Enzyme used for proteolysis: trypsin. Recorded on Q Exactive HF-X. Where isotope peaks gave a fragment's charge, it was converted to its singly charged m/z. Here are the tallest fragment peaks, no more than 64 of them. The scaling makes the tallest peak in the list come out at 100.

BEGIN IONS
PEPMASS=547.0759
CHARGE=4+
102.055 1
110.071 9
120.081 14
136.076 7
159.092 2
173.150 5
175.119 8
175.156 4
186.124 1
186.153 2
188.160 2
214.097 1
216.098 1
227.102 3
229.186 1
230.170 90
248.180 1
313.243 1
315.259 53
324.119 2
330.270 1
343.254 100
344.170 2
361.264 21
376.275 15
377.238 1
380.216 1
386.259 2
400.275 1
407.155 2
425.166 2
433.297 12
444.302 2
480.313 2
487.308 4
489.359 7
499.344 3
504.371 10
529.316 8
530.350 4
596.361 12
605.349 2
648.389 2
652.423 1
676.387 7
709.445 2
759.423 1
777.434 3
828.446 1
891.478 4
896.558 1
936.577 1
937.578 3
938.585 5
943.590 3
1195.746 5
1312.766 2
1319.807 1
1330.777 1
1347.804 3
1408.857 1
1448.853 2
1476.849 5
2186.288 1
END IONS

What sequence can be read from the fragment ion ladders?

Precursor at m/z 547.0759 and 4+, hence neutral mass 2184.274 Da.

Reading from the C-terminal end, the y series starts at water plus a proton (19.018):
y1 376.275: +357.257 = K(+229.16)
y2 433.297: +57.022 = G
y3 596.361: +163.064 = Y
y4 709.445: +113.084 = L/I
y6 1195.746: +486.301 = maybe E + K(+229.16); order not shown
y8 1408.857: +213.111 = maybe G + R, or N + V; order not shown
Delta mass, final y ion to intact peptide (MH+): 776.42 = residues left unassigned

Take a proton (1.007) as the start and read the b series from the N-terminus:
b1 343.254: +342.247 = L/I with the terminal +229.16
b ion 529.316: +186.062 = maybe W, or A + D, or E + G; order not shown
b ion 676.387: +147.071 = F
b ion 777.434: +101.047 = T
b ion 891.478: +114.044 = N
b ion 1347.804: +456.326 = maybe K(+229.16) + V; order not shown
b ion 1476.849: +129.045 = E

The complement of y 1195.746 lies 99.07 from b 891.478: V
The complement of y 1195.746 lies 357.26 from b 1347.804: K(+229.16)

These steps get as far as [TMT6plex]-L{186.062}FTNVK[TMT6plex]ELYGK[TMT6plex], leaving the gaps open. Leu and Ile weigh the same, so both are written L.

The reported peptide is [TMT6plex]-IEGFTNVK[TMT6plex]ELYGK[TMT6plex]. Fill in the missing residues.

- EG: calculated 186.064, observed 186.062
Whole peptide: calculated 2184.276 Da, measured 2184.274.

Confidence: confident, 99%
Annotated peaks:
102.055,imm. E
120.081,imm. F
136.076,imm. Y
216.098,int(TN)
230.170,intact tag
315.259,a1
343.254,b1
376.275,y1
433.297,y2
444.302,a2
487.308,int(K[TMT6plex]E)
529.316,b3
596.361,y3
648.389,a4
676.387,b4
709.445,y4
759.423,b5-H2O
777.434,b5
891.478,b6
1195.746,y6
1319.807,a8
1330.777,b8-NH3
1347.804,b8
1408.857,y8
1448.853,a9
1476.849,b9